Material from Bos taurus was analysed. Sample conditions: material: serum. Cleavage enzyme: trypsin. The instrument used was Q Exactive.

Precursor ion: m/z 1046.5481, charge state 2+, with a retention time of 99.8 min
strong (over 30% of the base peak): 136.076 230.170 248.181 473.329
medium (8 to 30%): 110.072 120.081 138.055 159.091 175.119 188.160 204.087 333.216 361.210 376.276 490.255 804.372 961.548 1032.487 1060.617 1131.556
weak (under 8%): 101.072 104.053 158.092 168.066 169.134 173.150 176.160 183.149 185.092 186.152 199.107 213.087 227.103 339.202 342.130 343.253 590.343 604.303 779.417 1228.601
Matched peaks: 175.119 y1, 961.548 y8, 1060.617 y9, 361.210 b1, 490.255 b2, 604.303 b3, 804.372 b5, 1032.487 b7, 1131.556 b8, 1228.601 b9, 158.092 y1-NH3, 333.216 a1, 339.202 PIQ internal, 101.072 imm(Q), 104.053 imm(M), 120.081 imm(F), 230.170 whole tag
Hits:
  (+229.16)-MENAELDVPIQSIFTR - very high
Chemical formula: C89[13C]4H151N22[15N]O29S
Monoisotopic mass: 2091.0873 Da
Precursor error: -2.7 ppm
Share of listed intensity explained: 49%
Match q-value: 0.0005
Precursor neutral mass: 2091.082 Da
Order not shown by the fragments: A4-E5, L6-D7, I10-T15